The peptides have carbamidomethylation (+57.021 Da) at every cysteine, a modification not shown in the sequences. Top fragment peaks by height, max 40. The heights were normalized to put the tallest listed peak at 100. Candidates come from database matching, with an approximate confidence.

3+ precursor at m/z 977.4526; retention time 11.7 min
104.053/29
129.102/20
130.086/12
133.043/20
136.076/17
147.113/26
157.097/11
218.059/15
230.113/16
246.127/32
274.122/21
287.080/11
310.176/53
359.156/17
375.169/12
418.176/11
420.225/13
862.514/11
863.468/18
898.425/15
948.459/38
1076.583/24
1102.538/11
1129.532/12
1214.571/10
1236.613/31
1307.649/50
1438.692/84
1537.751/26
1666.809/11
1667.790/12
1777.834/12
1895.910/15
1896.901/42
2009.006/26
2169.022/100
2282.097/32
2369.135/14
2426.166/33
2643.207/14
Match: VGMGCGSICITQEVMACGRPQGTAVYK 99%
Elemental formula: C120H200N36O39S5
Monoisotopic mass: 2929.3377 Da
Matched intensity: 86%
Backbone bonds with an ion: 17 of 26
Neutral mass: 2929.336 Da
Peak labels:
104.053/29 "M immonium"
129.102/20 "a2"
130.086/12 "y1-NH3"
133.043/20 "C(cam) immonium"
136.076/17 "Y immonium"
147.113/26 "y1"
157.097/11 "b2"
218.059/15 "int GC"
230.113/16 "int TQ"
246.127/32 "int IC-CO"
274.122/21 "int IC"
287.080/11 "?"
310.176/53 "y2"
359.156/17 "int TQE"
375.169/12 "int CIT"
418.176/11 "int CGSI"
420.225/13 "?"
862.514/11 "?"
863.468/18 "y8"
898.425/15 "?"
948.459/38 "y17++"
1076.583/24 "y10"
1102.538/11 "?"
1129.532/12 "?"
1214.571/10 "?"
1236.613/31 "y11"
1307.649/50 "y12"
1438.692/84 "y13"
1537.751/26 "y14"
1666.809/11 "y15"
1667.790/12 "?"
1777.834/12 "y16-NH3"
1895.910/15 "y17"
1896.901/42 "?"
2009.006/26 "y18"
2169.022/100 "y19"
2282.097/32 "y20"
2369.135/14 "y21"
2426.166/33 "y22"
2643.207/14 "y24"

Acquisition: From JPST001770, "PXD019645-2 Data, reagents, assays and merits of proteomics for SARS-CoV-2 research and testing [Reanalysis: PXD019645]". The enzyme used for digestion was trypsin. Measurements were performed with Orbitrap Fusion Lumos as the instrument.